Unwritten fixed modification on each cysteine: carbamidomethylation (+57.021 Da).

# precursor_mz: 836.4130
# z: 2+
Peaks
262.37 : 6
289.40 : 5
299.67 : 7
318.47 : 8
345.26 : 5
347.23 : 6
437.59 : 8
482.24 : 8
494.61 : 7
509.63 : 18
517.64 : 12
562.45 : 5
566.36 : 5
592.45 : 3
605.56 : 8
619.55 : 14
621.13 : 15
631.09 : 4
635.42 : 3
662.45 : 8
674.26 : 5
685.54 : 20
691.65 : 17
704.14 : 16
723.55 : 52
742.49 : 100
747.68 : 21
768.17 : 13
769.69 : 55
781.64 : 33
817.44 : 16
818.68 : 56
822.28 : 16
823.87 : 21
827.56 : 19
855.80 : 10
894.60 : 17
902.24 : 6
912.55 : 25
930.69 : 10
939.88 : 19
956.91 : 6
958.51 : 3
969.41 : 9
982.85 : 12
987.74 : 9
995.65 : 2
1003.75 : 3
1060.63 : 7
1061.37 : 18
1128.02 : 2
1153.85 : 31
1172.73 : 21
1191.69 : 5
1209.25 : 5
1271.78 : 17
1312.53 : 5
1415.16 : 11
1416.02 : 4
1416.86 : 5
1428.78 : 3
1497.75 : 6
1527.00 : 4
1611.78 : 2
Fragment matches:
mz,ion
345.26,y3 +AVR
685.54,y7
742.49,y8 +G
1172.73,y12
1271.78,y13 +V
817.44,b7
1497.75,b15
482.24,b4-H2O
912.55,b8-H2O
827.56,precursor-H2O 2+
Candidate: (ac)-EQTVSETLGPGGEAVR (confidence 80%); none of these (confidence 20%)
Precursor neutral mass: 1670.811 Da

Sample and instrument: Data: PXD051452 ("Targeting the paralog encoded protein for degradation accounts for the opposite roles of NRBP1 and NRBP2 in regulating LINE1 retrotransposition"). Sample organism: Homo sapiens. The sample: strain: MCF-7; material: cells; extract: immunoprecipitate, in-gel trypsin digest. The proteins had been digested by trypsin. Fragment tolerance: 0.5 m/z.